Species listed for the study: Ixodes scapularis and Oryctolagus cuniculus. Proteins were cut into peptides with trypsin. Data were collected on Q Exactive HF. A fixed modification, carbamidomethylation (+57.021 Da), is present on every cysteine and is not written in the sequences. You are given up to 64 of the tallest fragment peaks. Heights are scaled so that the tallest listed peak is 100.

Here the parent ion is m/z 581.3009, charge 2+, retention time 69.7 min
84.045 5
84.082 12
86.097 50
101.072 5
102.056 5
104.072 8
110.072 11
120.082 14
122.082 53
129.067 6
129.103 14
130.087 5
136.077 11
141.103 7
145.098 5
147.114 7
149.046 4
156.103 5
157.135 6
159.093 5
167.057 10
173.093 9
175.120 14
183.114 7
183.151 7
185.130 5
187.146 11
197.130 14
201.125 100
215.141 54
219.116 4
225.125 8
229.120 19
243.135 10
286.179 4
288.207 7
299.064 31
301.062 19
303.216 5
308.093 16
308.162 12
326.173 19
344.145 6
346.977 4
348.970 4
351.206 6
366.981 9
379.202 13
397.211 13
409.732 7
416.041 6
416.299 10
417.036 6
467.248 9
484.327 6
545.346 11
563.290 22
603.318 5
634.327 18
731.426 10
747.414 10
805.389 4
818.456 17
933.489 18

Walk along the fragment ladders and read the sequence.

The 2+ precursor ion, m/z 581.3009, has neutral mass 1160.587 Da.

Take water plus a proton (19.018) as the start and read the y series from the C-terminus:
y1 147.114: +128.096 = K
y2 303.216: +156.102 = R
y3 416.299: +113.083 = L/I
y4 545.346: +129.047 = E
y5 731.426: +186.080 = W
y6 818.456: +87.030 = S
y7 933.489: +115.033 = D
Delta mass, final y ion to intact peptide (MH+): 228.11 = a gap that fits D + L/I, or E + V, or M + P, or N + N (order open)

From a start of one proton (1.007), the b ions read from the N-terminal end:
b2 229.120: +228.113 = a gap that fits D + L/I, or E + V, or M + P (order open)
b3 344.145: +115.025 = D

Partial sequence: <gap 228.113>DSWELRK. L = Leu or Ile.

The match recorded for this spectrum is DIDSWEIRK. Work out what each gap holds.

228.113 Da is DI, whose residues add up to 228.111.
Total: 1160.583 Da calculated, 1160.587 Da from the precursor.

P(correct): 99%
Ions assigned:
84.045 Imm-E-H2O
84.082 Imm-K-NH3
86.097 Imm-L/I
102.056 Imm-E
129.103 y(1)-H2O
130.087 y(1)-NH3
147.114 y(1)
159.093 Imm-W
201.125 a(2)
229.120 b(2)
303.216 y(2)
344.145 b(3)
409.732 y(6)^2
416.299 y(3)
467.248 y(7)^2
545.346 y(4)
731.426 y(5)
818.456 y(6)
933.489 y(7)
Likely co-fragmented peptide: EITALAPSTMK/2 at m/z 581.32, with b(2) 243.135, y(3) 379.202, y(5) 563.290, y(6) 634.327, y(7) 747.414